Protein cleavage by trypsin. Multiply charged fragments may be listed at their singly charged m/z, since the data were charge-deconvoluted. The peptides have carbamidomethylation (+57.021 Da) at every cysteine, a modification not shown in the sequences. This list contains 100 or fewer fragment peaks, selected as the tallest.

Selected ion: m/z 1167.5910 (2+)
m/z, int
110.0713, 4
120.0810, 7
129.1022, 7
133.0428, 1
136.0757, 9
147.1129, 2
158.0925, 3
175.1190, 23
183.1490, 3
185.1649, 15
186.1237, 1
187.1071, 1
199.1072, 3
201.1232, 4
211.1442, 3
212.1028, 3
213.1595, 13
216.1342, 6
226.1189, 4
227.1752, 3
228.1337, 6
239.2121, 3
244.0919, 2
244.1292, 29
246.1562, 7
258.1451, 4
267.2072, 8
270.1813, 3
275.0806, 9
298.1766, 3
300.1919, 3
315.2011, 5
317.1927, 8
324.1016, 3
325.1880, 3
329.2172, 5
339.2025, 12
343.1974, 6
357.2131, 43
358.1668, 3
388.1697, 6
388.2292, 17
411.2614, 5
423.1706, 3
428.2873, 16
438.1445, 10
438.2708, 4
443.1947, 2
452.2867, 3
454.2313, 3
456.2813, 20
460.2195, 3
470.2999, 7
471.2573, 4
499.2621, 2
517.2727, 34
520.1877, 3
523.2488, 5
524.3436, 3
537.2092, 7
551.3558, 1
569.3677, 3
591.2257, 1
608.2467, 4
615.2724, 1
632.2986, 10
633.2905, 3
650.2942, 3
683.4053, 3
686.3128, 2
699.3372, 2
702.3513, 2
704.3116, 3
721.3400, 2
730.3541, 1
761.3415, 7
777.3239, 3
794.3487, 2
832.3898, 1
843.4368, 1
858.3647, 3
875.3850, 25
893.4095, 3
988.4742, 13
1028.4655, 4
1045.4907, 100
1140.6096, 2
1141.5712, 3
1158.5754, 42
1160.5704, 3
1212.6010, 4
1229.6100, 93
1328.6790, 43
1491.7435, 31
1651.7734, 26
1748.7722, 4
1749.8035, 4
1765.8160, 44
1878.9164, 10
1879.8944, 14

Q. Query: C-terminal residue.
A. The residue is arginine (R).

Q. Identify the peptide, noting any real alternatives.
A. LVSGVINCYVALGLNEDEAAAR (secure, 99%)

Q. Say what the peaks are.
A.
133.0428 imm. C(cam)
136.0757 imm. Y
158.0925 y1-NH3
175.1190 y1
185.1649 a2
187.1071 internal VS
213.1595 b2
226.1189 internal VSG-H2O
228.1337 internal IN
244.0919 internal NE
244.1292 internal VSG
246.1562 y2
270.1813 internal GVI
275.0806 internal NC
300.1919 b3
317.1927 y3
324.1016 internal CY
329.2172 a4
339.2025 b4-H2O
343.1974 internal VSGV
357.2131 b4
388.2292 y4
423.1706 internal CYV
428.2873 a5
438.1445 internal NCY
438.2708 b5-H2O
456.2813 b5
499.2621 y5-H2O
517.2727 y5
537.2092 internal NCYV
551.3558 b6-H2O
569.3677 b6
615.2724 y6-NH3
632.2986 y6
683.4053 b7
761.3415 y7
843.4368 b8
858.3647 y8-NH3
875.3850 y8
988.4742 y9
1028.4655 y10-NH3
1045.4907 y10
1158.5754 y11
1229.6100 y12
1328.6790 y13
1491.7435 y14
1651.7734 y15
1765.8160 y16
1878.9164 y17

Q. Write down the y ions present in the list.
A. y1, y2, y3, y4, y5, y6, y7, y8, y9, y10, y11, y12, y13, y14, y15, y16 and y17.

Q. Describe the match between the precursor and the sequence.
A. Theory gives m/z 1167.5915; the error is then -0.5 ppm.

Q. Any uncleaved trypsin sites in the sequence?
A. Missed cleavages: none.

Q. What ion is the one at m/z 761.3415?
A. For m/z 761.3415, the assignment is y7: the last 7 residues (EDEAAAR), charge 1+.